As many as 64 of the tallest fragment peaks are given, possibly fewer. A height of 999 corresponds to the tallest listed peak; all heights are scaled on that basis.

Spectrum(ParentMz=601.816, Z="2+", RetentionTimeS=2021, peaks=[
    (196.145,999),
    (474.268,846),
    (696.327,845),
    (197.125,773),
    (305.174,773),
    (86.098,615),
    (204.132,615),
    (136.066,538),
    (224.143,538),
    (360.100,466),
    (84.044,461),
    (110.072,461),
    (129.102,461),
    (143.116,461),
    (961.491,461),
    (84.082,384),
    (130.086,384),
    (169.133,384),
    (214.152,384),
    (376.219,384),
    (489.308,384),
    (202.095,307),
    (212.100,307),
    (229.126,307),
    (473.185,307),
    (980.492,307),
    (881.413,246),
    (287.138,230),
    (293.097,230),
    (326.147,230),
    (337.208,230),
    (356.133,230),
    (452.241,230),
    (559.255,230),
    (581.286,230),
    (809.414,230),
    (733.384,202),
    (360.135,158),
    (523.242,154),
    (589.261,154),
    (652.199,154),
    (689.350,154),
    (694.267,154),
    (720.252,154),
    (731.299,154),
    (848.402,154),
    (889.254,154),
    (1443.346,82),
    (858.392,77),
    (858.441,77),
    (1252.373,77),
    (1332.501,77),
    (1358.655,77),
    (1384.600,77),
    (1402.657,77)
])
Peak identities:
* 204.132 = y(2)
* 305.174 = y(3)
* 376.219 = y(4)
* 489.308 = y(5)
* 733.384 = y(7)
* 848.402 = y(8)
* 961.491 = y(9)
* 129.102 = y(1)-H2O
* 130.086 = y(1)-NH3
* 224.143 = b(2)-H2O
* 452.241 = b(4)-H2O
* 581.286 = b(5)-H2O
* 696.327 = b(6)-H2O
* 809.414 = b(7)-H2O
* 881.413 = b(8)-NH3
* 214.152 = a(2)
* 360.100 = int(DED)
* 473.185 = int(IDED)
* 84.044 = E-H2O immonium
* 84.082 = K-NH3 immonium
* 86.098 = L/I immonium
Ranking:
1. QIIDEDLATGK - 0.99
Mods: none | Molecular formula: C51H87N13O20 | Calculated monoisotopic mass: 1201.6190 Da | Intensity explained: 49% | Bond coverage: 7 of 10 | Residues the ladder does not order: Q1-I2, E5-D6, G10-K11

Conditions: Phosphoproteomic-style LC-MS/MS runs of what is probably Klebsiella pneumoniae, with peptides enriched by hydroxy acid-modified metal oxide chromatography (HAMMOC). Runs include enriched samples, a precipitate fraction and a magA-labelled sample set, each in duplicate. The sample was digested using trypsin.